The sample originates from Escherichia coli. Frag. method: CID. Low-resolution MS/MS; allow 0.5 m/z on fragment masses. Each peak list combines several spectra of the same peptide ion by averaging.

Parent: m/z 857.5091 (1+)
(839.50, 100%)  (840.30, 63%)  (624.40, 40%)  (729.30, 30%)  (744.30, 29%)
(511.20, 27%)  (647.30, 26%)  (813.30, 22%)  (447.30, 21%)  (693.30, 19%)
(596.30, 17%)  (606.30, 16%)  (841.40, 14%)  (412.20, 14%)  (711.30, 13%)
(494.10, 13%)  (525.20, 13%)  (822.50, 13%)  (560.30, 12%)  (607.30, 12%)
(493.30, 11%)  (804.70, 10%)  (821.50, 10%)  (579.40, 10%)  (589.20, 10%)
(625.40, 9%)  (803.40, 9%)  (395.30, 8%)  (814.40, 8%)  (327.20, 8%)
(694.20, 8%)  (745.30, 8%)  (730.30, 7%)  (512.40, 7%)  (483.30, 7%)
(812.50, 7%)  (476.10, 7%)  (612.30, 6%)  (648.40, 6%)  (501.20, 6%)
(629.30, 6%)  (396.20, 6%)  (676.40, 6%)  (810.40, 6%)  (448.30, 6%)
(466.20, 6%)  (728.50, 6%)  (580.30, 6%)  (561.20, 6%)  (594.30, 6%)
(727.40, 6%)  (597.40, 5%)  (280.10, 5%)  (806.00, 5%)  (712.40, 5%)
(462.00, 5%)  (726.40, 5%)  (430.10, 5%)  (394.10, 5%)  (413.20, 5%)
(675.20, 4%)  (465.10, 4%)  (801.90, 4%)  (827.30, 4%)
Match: IPSINVSK (prob. 0.99)
Modified residues: none
Formula: C38H68N10O12
Monoisotopic mass: 856.5018 Da
Share of listed intensity explained: 41%
Bonds covered: 6 of 7
Source protein: Pyruvate kinase II (pykA, P21599)
Location: 344-351
Taxon: Escherichia coli
Order taken from the database: I4-N5
Assigned peaks:
y5: 560.30
y6 +S: 647.30
y7 +P: 744.30
b5: 525.20
b6 +V: 624.40
b7 +S: 711.30
b6-H2O: 606.30
b7-H2O: 693.30
a6: 596.30
precursor-H2O: 839.50
y5 isotope: 561.20
b6 isotope: 625.40
y6 isotope: 648.40
b7-H2O isotope: 694.20
b7 isotope: 712.40
y7 isotope: 745.30